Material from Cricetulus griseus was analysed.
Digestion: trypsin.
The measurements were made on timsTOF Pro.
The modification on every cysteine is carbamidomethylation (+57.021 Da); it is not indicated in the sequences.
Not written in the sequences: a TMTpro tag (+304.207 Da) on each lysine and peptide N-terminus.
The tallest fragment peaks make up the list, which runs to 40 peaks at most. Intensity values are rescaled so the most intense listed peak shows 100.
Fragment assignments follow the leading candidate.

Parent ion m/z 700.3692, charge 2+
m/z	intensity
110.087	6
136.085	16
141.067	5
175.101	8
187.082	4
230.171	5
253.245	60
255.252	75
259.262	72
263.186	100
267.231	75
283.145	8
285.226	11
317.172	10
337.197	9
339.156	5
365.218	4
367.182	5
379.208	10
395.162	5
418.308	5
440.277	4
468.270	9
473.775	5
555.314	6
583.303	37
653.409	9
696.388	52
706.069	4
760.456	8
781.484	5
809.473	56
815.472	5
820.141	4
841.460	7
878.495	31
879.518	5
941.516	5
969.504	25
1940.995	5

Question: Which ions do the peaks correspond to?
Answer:
  583.303 b2
  696.388 b3
  809.473 b4
  969.504 b5
  440.277 a1
  555.314 a2

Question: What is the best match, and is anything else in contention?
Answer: YDLLCLEGL, 90%

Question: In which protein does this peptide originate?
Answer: Phenylalanine--tRNA ligase beta subunit (Farsb, A0A9J7F7M2), residues 72 to 80.

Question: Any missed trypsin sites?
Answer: Zero missed sites.